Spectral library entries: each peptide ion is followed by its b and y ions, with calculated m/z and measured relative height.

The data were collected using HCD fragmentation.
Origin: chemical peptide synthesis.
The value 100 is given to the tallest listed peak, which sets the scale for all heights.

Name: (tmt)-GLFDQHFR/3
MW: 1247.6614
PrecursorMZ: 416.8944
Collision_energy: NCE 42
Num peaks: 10
175.119 57 y1
230.127 18 y3++
287.192 100 b1
322.187 81 y2
400.276 88 b2
459.246 25 y3
547.344 18 b3
587.305 9 y4
662.371 25 b4
702.332 4 y5

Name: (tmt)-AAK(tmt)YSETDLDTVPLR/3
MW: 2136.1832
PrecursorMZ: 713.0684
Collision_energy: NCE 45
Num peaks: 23
175.119 100 y1
288.203 5 y2
301.207 42 b1
365.255 11 b3++
372.244 25 b2
385.256 45 y3
446.786 9 b4++
484.324 12 y4
490.302 8 b5++
554.824 11 b6++
585.372 61 y5
605.348 5 b7++
662.861 41 b8++
700.399 5 y6
719.403 3 b9++
729.502 3 b3
776.917 13 b10++
813.483 16 y7
928.510 2 y8
1029.557 2 y9
1245.632 2 y11
1324.715 2 b8
1408.695 2 y12

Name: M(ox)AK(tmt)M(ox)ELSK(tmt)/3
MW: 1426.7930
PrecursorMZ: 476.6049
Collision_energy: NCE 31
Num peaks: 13
219.080 11 b2
232.158 1 y2++
288.672 20 b3++
362.190 9 b4++
376.276 21 y1
426.711 15 b5++
463.308 100 y2
483.254 3 b6++
576.392 39 y3
605.367 16 y6++
640.886 5 y7++
705.434 18 y4
852.470 5 y5

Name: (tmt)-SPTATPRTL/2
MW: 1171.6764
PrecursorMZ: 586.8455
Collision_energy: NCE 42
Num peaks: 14
132.102 5 y1
233.150 10 y2
317.202 77 b1
470.774 17 b7++
486.303 20 y4
515.303 17 b3
521.298 5 b8++
586.340 49 b4
587.351 100 y5
658.388 7 y6
687.387 47 b5
759.436 9 y7
784.440 3 b6
856.489 40 y8

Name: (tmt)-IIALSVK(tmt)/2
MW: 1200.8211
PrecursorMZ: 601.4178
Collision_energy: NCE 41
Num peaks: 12
343.254 100 b1
376.276 60 y1
456.338 58 b2
475.344 26 y2
527.375 68 b3
562.376 51 y3
640.460 30 b4
675.460 27 y4
727.492 24 b5
746.497 36 y5
826.560 3 b6
859.581 32 y6

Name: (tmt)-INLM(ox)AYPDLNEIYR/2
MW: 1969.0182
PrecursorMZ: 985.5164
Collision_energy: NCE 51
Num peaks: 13
175.119 67 y1
338.182 17 y2
343.254 74 b1
451.266 22 y3
457.297 100 b2
570.381 46 b3
580.309 5 y4
694.352 4 y5
717.417 6 b4
788.454 2 b5
807.436 34 y6
922.463 1 y7
1019.516 3 y8

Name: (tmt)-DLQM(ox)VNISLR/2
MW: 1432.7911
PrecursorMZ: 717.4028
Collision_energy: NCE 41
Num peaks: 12
175.119 74 y1
288.203 12 y2
345.197 100 b1
375.235 14 y3
458.281 40 b2
488.319 10 y4
586.340 71 b3
602.362 12 y5
701.430 19 y6
733.375 12 b4
832.444 2 b5
946.487 5 b6

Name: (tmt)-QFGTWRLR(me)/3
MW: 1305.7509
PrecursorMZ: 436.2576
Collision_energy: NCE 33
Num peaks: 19
120.081 57 Imm-F
189.135 83 y1
229.664 4 y3++
302.219 46 y2
322.703 14 y4++
358.229 100 b1
373.227 3 y5++
401.738 10 y6++
458.320 4 y3
475.272 40 y7++
503.277 64 b6++
505.297 38 b2
559.819 17 b7++
562.319 69 b3
644.399 4 y4
663.366 43 b4
802.468 3 y6
849.446 4 b5
949.537 4 y7